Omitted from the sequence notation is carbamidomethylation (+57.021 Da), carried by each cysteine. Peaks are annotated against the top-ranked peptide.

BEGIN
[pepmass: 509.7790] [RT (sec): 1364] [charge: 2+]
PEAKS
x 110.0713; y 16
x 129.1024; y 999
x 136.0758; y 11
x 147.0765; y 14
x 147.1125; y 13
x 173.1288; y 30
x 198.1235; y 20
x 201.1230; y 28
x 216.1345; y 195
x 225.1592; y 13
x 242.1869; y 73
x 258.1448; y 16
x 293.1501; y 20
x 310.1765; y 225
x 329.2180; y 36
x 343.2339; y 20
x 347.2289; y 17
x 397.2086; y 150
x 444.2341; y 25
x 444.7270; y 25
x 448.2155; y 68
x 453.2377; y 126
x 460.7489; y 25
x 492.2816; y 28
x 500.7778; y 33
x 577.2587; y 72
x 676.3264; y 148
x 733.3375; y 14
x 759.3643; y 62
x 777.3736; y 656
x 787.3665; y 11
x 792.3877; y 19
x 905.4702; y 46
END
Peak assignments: [(448.22, "y4"), (577.26, "y5"), (676.33, "y6"), (777.37, "y7"), (905.47, "y8"), (453.24, "y8 2+"), (242.19, "b2"), (343.23, "b3"), (759.36, "y7-H2O"), (444.23, "y8-H2O 2+"), (444.73, "y8-NH3 2+"), (225.16, "b2-NH3"), (500.78, "parent-H2O 2+"), (173.13, "int(TV-CO)"), (201.12, "int(TV)"), (329.22, "int(KTV)")]
Candidate: IKTVETRDG
Assignment confidence: leaning, 75%
Other candidates: LKTVEN[+0.9840]WK, doubtful, 15%

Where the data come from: This sample is of Homo sapiens origin. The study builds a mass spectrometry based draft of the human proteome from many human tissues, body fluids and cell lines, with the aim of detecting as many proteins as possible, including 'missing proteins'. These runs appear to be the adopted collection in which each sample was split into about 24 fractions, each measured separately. Method used for fragmentation: HCD.